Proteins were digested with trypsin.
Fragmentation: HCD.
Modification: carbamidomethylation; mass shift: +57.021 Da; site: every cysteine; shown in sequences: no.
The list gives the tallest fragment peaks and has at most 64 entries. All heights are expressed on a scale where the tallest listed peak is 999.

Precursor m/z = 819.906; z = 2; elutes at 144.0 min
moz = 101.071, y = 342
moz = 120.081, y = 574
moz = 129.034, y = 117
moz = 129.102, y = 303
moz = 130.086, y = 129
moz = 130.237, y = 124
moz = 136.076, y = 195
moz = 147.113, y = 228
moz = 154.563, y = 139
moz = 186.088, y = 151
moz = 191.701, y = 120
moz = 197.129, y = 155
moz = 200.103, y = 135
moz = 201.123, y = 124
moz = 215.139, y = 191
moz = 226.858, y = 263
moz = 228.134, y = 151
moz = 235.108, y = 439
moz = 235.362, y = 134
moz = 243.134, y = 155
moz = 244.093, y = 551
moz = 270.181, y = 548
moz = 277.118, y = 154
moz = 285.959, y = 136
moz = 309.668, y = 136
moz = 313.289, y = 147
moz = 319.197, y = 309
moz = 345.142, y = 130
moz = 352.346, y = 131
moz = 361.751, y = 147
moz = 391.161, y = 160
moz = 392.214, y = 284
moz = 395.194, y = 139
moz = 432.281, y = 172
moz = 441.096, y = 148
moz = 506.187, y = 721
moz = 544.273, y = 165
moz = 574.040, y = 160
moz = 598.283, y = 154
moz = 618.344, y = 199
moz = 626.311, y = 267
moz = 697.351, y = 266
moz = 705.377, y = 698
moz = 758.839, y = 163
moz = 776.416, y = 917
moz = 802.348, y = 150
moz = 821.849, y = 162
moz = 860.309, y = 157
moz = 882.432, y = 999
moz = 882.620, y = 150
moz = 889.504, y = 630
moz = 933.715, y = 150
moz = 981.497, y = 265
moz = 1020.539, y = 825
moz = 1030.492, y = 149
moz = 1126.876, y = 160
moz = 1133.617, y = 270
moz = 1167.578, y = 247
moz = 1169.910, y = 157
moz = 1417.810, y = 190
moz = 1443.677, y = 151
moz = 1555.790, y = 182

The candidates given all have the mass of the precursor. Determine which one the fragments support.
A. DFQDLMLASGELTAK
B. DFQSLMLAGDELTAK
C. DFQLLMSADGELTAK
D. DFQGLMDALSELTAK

Result: A, DFQDLMLASGELTAK. Matching b and y ions: 11 for A, 4 for B, 5 for C and 4 for D.

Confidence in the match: 0.98
Fragment annotation:
- y_1, 147.113
- y_3, 319.197
- y_4, 432.281
- y_6, 618.344
- y_7, 705.377
- y_8, 776.416
- y_9, 889.504
- y_10, 1020.539
- y_11, 1133.617
- b_3, 391.161
- b_4, 506.187
- y_1-H2O, 129.102
- y_1-NH3, 130.086
- y_2-NH3, 201.123
- a_2, 235.108
- int ASGE, 345.142
- Imm-Q, 101.071
- Imm-F, 120.081